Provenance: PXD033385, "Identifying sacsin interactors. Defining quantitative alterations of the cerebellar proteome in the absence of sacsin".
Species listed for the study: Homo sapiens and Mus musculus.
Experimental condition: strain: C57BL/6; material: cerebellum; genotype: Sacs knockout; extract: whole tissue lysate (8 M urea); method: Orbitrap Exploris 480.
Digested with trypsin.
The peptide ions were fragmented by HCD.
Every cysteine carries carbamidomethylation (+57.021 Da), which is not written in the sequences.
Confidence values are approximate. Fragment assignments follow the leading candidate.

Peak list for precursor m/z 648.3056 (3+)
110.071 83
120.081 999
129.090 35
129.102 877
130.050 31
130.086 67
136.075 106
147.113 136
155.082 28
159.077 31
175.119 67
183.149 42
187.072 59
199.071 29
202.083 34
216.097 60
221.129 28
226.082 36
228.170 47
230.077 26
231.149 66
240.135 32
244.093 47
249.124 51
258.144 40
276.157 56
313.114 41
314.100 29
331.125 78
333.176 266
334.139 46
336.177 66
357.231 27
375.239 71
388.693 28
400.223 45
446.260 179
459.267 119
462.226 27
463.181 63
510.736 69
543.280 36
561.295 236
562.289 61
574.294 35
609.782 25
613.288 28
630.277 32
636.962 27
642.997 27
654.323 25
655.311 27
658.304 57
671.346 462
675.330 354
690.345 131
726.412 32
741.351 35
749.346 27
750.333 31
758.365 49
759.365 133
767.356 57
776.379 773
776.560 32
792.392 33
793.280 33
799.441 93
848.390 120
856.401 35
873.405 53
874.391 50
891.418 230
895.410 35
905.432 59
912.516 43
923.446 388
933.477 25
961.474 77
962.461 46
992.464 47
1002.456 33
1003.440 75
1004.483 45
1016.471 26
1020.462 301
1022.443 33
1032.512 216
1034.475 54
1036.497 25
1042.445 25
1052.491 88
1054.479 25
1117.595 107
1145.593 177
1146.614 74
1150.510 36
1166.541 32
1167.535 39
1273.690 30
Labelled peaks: F immonium (120.081); y1-H2O (129.102); y1-NH3 (130.086); y1 (147.113); int(GE-CO) (159.077); int(GE) (187.072); int(SN) (202.083); int(TN) (216.097); int(FT-CO) (221.129); int(NE-H2O) (226.082); b2 (228.170); int(ND) (230.077); int(NE) (244.093); int(FT) (249.124); y2-H2O (258.144); y2 (276.157); int(ESN-H2O) (313.114); int(ESN) (331.125); y3 (333.176); int(FGE) (334.139); b3-H2O (357.231); b3 (375.239); y7++ (388.693); y4 (446.260); y8++ (462.226); int(FGEE) (463.181); b9++ (510.736); y5-H2O (543.280); y6-NH3 (658.304); y6 (675.330); b6 (690.345); y7-H2O (758.365); b7-H2O (759.365); y7 (776.379); b8-H2O (873.405); b8-NH3 (874.391); b8 (891.418); y8-H2O (905.432); y8 (923.446); a9 (992.464); b9-H2O (1002.456); b9-NH3 (1003.440); b9 (1020.462); y9-H2O (1034.475); y9 (1052.491); b10-NH3 (1150.510); y10 (1166.541); b10 (1167.535)
Candidate peptides:
* KVFGEESNEFTNDLGEK: 99%
Molecular formula: C84H127N21O32
Intensity explained: 66%
Source protein: Inositol polyphosphate 1-phosphatase (Inpp1, P49442)
Order taken from the database: K1-V2, G4-E6, N12-D13